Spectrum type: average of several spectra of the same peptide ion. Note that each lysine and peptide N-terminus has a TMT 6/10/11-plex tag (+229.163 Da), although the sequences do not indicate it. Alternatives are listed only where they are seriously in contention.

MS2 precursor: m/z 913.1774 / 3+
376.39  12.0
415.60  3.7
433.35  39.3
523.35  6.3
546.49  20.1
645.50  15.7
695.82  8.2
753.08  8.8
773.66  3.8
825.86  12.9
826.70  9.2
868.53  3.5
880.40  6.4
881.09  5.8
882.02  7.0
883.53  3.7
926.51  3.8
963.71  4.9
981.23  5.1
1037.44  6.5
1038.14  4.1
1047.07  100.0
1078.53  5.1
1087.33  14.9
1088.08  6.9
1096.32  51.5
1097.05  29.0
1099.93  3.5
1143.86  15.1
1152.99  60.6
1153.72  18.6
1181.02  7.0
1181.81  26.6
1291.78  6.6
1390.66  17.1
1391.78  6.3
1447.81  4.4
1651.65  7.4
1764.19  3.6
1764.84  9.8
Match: LVDTN(+0.98)GAGDAFVGGFLSQLVLGK (0.90)
Chemical formula: C119[13C]8H203N27[15N]2O37 | Bond coverage: 12 of 22 | Order not fixed by the main ion series: L1-N5, G6-F11, Q18-L19
Labelled peaks: 1047.07 b19++ | 1152.99 b21++ | 1096.32 b20++ | 433.35 y2 | 1181.81 b22++ | 546.49 y3 | 1390.66 b12 | 645.50 y4 | 376.39 y1 | 1764.84 b16 | 753.08 b14++ | 695.82 b12++ | 1651.65 b15 | 1291.78 b11 | 1391.78 b12 isotope | 1447.81 b13 | 1038.14 b19-H2O++ | 773.66 b5 | 926.51 b17++ | 868.53 y6-H2O

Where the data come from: Taxonomy: Zea mays. The fragments were produced by CID. Fragments were measured at unit resolution, so match them within 0.5 m/z.